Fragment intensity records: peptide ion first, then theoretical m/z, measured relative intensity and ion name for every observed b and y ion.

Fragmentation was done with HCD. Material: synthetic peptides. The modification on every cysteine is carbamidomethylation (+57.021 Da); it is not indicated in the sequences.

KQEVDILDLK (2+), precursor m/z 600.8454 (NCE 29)
147.113, 32 [y1]; 257.161, 10 [b2]; 260.197, 100 [y2]; 375.224, 17 [y3]; 386.203, 8 [b3];
413.737, 1 [b7++]; 471.251, 3 [b8++]; 485.272, 8 [b4]; 488.308, 14 [y4]; 527.793, 17 [b9++];
536.798, 5 [y9++]; 600.299, 18 [b5]; 713.383, 14 [b6]; 716.419, 19 [y6]; 815.487, 21 [y7];
826.467, 10 [b7]; 941.494, 80 [b8]; 944.530, 63 [y8]; 1054.578, 20 [b9]; 1072.589, 53 [y9]

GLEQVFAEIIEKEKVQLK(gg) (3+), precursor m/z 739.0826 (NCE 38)
171.113, 80 [b2]; 261.156, 100 [y1]; 300.155, 34 [b3]; 374.240, 76 [y2]; 428.214, 11 [b4];
502.298, 14 [y3]; 527.282, 7 [b5]; 601.367, 16 [y4]; 614.867, 12 [y9++]; 671.409, 8 [y10++];
729.462, 25 [y5]; 735.930, 11 [y11++]; 771.448, 16 [y12++]; 844.983, 37 [y13++]; 858.504, 30 [y6];
894.517, 18 [y14++]; 921.504, 5 [b16++]; 958.546, 6 [y15++]; 986.599, 33 [y7]; 1115.642, 48 [y8];
1228.726, 48 [y9]; 1341.810, 16 [y10]; 1470.853, 9 [y11]

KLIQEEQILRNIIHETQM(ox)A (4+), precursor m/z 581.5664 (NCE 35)
237.090, 34 [y2]; 242.186, 24 [b2]; 355.270, 28 [b3]; 435.240, 4 [b7++]; 483.329, 12 [b4];
577.009, 24 [b14+++]; 612.372, 16 [b5]; 620.023, 58 [b15+++]; 626.375, 6 [b10++]; 653.706, 100 [b16+++];
671.351, 4 [y11++]; 683.396, 48 [b11++]; 696.392, 82 [b17+++]; 739.938, 44 [b12++]; 741.414, 12 [b6];
745.404, 12 [b18+++]; 796.480, 32 [b13++]; 865.010, 12 [b14++]; 869.473, 6 [b7]; 929.531, 6 [b15++];
980.055, 12 [b16++]

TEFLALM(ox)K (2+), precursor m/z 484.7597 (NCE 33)
147.113, 11 [y1]; 231.098, 100 [b2]; 294.148, 48 [y2]; 296.180, 2 [y5++]; 369.715, 1 [y6++];
378.166, 14 [b3]; 407.232, 30 [y3]; 478.269, 58 [y4]; 562.287, 1 [b5]; 591.353, 37 [y5];
738.422, 55 [y6]; 867.464, 4 [y7]

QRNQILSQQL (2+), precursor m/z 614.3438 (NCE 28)
132.102, 3 [y1]; 260.160, 30 [y2]; 285.167, 4 [b2]; 320.680, 8 [b5++]; 377.222, 8 [b6++];
388.219, 5 [y3]; 399.210, 2 [b3]; 420.738, 6 [b7++]; 475.251, 9 [y4]; 484.767, 10 [b8++];
527.268, 14 [b4]; 548.797, 18 [b9++]; 588.335, 8 [y5]; 640.353, 50 [b5]; 701.419, 2 [y6];
753.437, 100 [b6]; 840.469, 35 [b7]; 968.527, 54 [b8]; 1096.586, 5 [b9]